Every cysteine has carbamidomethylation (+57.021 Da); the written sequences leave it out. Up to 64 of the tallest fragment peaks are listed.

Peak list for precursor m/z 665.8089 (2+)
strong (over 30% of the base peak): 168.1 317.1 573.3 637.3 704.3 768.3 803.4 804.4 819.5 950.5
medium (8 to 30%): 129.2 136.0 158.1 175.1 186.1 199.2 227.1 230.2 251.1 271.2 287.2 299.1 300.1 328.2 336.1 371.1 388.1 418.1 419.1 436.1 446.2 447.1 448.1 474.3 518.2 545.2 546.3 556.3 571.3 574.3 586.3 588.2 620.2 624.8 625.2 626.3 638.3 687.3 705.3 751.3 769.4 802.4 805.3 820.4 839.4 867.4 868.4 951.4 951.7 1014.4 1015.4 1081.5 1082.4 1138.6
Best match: QGMFVMPFM[Oxidation]AR
Confidence in the match: 99%
Lower-ranked matches: none close
Modified residues: oxidation on M9
Share of listed intensity explained: 42%
Bonds covered: 6 of 10
Neutral mass: 1329.603 Da
Order not shown by the fragments: Q1-G2, P7-A10
Annotation:
* 175.1 = y1+
* 637.3 = y5+
* 768.3 = y6+
* 867.4 = y7+
* 1014.4 = y8+
* 573.3 = y9++
* 186.1 = b2+
* 317.1 = b3+
* 620.2 = y5-NH3+
* 751.3 = y6-NH3+
* 168.1 = b2-H2O+
* 299.1 = b3-H2O+
* 300.1 = b3-NH3+
* 446.2 = b4-H2O+
* 447.1 = b4-NH3+
* 545.2 = b5-H2O+
* 158.1 = a2+ or y1-NH3+
* 448.1 = b4-NH3+ iso1
* 638.3 = y5+ iso1
* 769.4 = y6+ iso1
* 868.4 = y7+ iso1
* 1015.4 = y8+ iso1

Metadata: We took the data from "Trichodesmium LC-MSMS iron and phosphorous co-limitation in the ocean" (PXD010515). The sample analysed here came from Trichodesmium erythraeum IMS101. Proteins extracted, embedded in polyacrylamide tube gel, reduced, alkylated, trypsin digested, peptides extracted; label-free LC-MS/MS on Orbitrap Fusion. Recorded for this sample: strain: IMS101. Digested with trypsin. The instrument used was Orbitrap Fusion. Fragment tolerance: 0.5 m/z.